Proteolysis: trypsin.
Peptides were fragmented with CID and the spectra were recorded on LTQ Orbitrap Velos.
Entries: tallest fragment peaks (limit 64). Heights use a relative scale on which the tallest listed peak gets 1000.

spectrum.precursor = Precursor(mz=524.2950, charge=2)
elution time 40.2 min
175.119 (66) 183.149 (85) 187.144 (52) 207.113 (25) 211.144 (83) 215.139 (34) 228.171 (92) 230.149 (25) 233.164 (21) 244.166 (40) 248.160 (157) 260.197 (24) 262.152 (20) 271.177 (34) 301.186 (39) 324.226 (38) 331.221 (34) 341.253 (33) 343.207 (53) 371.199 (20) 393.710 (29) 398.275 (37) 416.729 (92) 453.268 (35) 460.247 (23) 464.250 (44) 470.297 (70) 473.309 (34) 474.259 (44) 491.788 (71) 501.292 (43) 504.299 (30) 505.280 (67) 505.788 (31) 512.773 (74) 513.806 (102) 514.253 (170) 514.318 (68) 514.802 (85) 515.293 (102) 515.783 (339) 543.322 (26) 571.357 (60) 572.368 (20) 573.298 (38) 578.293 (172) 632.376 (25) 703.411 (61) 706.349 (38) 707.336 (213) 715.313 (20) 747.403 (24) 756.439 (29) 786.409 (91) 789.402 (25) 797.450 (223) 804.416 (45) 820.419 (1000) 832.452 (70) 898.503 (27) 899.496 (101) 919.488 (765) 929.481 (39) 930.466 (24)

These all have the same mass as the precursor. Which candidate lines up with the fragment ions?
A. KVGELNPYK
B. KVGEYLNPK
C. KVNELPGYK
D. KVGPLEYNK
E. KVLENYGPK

Final answer: E, KVLENYGPK. The matched b and y ions number 4 for A, 6 for B, 5 for C, 4 for D and 12 for E.

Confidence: 99%
Labelled peaks:
y2 244.17
y3 301.19
y4 464.25
y5 578.29
y6 707.34
y7 820.42
y8 919.49
y8++ 460.25
b2 228.17
b3 341.25
b4 470.30
b6 747.40
b2-NH3 211.14
b3-NH3 324.23
b4-NH3 453.27
b7-H2O 786.41
b7-H2O++ 393.71
precursor-H2O++ 515.29
precursor-NH3++ 515.78